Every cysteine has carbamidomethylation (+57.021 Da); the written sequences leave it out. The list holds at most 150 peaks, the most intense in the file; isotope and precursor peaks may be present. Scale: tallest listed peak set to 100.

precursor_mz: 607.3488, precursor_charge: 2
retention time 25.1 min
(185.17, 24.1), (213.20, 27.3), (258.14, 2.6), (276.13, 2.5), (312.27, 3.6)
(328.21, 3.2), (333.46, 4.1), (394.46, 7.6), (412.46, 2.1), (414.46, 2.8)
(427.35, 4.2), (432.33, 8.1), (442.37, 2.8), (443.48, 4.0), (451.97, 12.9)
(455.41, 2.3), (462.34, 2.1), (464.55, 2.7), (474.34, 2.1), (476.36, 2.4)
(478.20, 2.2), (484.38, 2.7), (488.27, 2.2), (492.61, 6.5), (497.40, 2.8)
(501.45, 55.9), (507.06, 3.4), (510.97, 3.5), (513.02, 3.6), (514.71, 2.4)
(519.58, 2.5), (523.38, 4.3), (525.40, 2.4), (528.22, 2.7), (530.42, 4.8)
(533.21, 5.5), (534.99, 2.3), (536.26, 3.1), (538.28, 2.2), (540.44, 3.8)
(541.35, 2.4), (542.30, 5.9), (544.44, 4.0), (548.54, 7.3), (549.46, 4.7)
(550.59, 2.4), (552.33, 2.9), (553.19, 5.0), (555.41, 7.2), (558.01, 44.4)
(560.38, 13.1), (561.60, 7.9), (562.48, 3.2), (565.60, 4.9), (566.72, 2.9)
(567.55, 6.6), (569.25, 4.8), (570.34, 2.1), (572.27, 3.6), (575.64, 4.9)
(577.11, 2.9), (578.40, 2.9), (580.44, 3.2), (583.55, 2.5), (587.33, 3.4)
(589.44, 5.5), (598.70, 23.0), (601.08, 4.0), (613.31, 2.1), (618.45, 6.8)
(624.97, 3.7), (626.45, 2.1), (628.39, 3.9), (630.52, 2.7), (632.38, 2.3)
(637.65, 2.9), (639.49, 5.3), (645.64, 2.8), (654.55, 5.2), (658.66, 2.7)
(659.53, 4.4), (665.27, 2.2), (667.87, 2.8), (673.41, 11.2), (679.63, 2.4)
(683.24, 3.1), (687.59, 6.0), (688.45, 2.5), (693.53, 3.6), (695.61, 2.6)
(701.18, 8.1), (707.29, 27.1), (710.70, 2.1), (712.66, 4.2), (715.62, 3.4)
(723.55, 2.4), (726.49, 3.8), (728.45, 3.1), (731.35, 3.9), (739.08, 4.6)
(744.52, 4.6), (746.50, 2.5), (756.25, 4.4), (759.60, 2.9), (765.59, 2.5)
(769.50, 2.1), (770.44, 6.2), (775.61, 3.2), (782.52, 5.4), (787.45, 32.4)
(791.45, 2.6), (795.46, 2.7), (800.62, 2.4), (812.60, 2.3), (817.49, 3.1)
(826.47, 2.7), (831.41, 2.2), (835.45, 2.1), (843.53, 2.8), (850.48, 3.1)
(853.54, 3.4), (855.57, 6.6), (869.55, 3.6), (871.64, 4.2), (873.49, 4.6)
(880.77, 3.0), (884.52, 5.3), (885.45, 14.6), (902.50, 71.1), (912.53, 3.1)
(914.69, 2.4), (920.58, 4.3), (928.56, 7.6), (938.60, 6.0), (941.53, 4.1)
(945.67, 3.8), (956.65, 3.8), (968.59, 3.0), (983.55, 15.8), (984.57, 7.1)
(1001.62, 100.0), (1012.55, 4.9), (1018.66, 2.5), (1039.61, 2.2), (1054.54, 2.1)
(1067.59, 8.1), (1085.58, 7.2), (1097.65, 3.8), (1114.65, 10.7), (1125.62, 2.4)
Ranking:
1) VLVDNLQREK (prob. 99%)
PTMs: none; Elemental formula: C52H92N16O17; Theoretical neutral mass: 1212.6826 Da; Precursor error: +0.3 ppm; Explained intensity: 51%; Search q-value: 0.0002; Neutral mass: 1212.683 Da
Ions assigned:
276.13 y2
432.33 y3
560.38 y4
673.41 y5
787.45 y6
902.50 y7
451.97 y7^2
1001.62 y8
501.45 y8^2
1114.65 y9
558.01 y9^2
213.20 b2
312.27 b3
427.35 b4
782.52 b7
938.60 b8
1067.59 b9
769.50 y6-H2O
884.52 y7-H2O
885.45 y7-NH3
983.55 y8-H2O
920.58 b8-H2O
185.17 a2
598.70 p-H2O^2

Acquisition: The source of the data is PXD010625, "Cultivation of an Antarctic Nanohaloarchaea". Conditions of this sample: run type: fraction series; organism: Candidatus Nanohaloarchaeum antarcticus with Halorubrum lacusprofundi (enrichment co-culture); material: cells (whole cell protein extract); extract: SDS-PAGE gel slice, in-gel trypsin digest; fraction: gel slice 95-175 kDa. The protease used was trypsin. Instrument of acquisition: Orbitrap Fusion Lumos. Fragment tolerance: 0.5 m/z.